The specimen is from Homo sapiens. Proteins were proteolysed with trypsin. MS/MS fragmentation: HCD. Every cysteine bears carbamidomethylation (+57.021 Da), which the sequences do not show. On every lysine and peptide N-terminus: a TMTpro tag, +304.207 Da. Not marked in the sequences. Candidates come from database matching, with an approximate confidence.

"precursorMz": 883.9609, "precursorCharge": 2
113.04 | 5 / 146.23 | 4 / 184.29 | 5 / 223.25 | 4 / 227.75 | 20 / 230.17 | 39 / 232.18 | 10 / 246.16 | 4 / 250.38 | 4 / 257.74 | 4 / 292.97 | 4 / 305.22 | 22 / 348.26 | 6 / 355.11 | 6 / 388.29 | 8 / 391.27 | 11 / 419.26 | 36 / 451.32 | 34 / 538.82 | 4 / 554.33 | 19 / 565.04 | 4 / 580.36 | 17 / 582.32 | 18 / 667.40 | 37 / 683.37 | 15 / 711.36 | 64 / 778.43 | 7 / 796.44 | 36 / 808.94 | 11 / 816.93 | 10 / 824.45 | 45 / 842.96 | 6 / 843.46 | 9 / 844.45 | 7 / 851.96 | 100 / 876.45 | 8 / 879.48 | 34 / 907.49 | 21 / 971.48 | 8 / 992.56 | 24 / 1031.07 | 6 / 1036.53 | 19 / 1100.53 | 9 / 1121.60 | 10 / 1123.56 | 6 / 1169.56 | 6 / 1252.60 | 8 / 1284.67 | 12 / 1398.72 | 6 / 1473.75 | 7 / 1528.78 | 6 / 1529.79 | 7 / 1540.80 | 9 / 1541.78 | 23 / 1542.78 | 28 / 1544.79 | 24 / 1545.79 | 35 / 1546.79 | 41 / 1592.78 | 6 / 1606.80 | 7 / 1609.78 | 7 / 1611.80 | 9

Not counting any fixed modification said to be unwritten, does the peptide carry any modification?
Yes, this peptide has oxidation on M5.

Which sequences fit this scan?
* NYELM[Oxidation]ESEK (prob. 99%)

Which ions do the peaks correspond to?
cleaved tag 305.22, a1 391.27, b1 419.26, y1 451.32, a2 554.33, y2 580.36, b2 582.32, y3 667.40, a3 683.37, b3 711.36, y4-H2O 778.43, y4 796.44, b4 824.45, p-CH4SO++ 851.96, y5-CH4SO 879.48, b5-CH4SO 907.49, b5 971.48, y6-CH4SO 992.56, b6-CH4SO 1036.53, b6 1100.53, y7-CH4SO 1121.60, b7-CH4SO 1123.56, b7-H2O 1169.56, b8-CH4SO 1252.60, y8-CH4SO 1284.67

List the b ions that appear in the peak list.
b1, b2, b3, b4, b5 and b6.

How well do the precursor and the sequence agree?
theoretical_mz=883.9600; error=+1.1 ppm.

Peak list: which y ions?
y1, y2, y3 and y4.